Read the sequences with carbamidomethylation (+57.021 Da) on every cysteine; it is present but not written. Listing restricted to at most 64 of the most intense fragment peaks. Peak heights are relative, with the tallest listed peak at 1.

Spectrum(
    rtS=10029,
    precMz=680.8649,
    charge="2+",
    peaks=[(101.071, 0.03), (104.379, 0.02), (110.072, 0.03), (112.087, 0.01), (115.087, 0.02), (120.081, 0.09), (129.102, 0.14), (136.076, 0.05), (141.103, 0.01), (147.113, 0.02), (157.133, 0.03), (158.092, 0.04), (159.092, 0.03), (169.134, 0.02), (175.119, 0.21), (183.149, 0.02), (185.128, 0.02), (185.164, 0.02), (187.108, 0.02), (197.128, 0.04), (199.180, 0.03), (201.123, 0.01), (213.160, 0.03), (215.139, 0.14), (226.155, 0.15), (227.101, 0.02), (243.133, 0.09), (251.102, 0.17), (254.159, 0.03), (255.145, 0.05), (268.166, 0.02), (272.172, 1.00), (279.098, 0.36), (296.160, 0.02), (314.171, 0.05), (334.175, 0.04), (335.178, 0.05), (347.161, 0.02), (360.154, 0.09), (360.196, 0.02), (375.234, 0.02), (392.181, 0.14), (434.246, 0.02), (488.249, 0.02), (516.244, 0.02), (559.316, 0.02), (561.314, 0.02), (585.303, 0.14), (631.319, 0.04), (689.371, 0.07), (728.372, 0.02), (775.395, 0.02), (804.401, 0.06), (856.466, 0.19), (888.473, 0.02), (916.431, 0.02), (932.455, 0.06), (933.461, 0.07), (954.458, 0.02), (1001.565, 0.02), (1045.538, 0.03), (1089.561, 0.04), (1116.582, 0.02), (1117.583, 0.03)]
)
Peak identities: 175.119 -> y1 +R | 272.172 -> y2 +P | 631.319 -> y5 +PFD | 856.466 -> y7 +PK | 279.098 -> b2 +DY | 392.181 -> b3 +L | 1089.561 -> b9 | 158.092 -> y1-NH3 | 254.159 -> y2-H2O | 255.145 -> y2-NH3 | 585.303 -> b10-NH3(2+) | 251.102 -> a2 | 226.155 -> PK internal | 360.154 -> PFD internal | 488.249 -> KPFD internal | 112.087 -> immonium R-NH3 | 120.081 -> immonium F | 136.076 -> immonium Y
Sequence: DYLIPKPFDPR - low / DYIIPKPFDPR - low

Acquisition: The origin of the sample is Bordetella bronchiseptica. Conditions of this sample: material: cells; medium: Stainer-Scholte medium. The sample was digested using trypsin. The spectra were recorded on Q Exactive.